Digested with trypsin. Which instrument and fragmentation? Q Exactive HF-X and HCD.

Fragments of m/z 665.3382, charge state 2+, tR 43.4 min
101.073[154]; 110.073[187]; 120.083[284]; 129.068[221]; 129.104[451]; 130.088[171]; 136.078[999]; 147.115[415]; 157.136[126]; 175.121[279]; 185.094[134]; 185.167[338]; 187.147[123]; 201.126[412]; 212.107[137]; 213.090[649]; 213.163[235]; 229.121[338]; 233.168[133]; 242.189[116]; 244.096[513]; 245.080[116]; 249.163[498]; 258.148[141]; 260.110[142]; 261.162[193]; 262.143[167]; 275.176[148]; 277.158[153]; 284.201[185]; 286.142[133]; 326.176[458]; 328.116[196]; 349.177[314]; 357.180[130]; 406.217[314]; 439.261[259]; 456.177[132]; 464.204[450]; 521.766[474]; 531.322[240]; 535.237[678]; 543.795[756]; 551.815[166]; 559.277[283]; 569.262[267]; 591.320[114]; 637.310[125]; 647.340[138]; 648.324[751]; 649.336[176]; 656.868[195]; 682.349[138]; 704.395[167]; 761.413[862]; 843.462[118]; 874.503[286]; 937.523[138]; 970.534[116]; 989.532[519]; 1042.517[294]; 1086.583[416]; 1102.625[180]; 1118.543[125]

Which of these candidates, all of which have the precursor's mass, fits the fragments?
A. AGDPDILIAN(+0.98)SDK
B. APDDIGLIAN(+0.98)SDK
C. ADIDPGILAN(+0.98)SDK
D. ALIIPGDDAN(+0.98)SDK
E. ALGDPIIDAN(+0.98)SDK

AGDPDILIAN(+0.98)SDK, option A. Count of matched b and y ions: 15 for A, 9 for B, 9 for C, 5 for D and 6 for E.

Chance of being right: 99%
Matched peaks: {"y7": 761.413, "y10 2+": 543.795, "y6": 648.324, "y9": 989.532, "b3": 244.096, "internal-PDI": 326.176, "y1-H2O": 129.104, "y4": 464.204, "y10": 1086.583, "y1": 147.115, "y3": 349.177, "y8": 874.503, "b6": 569.262, "internal-PDIL": 439.261, "b2": 129.068, "internal-DPD": 328.116, "y1-NH3": 130.088, "y2": 262.143, "a2": 101.073, "b7": 682.349, "b5": 456.177}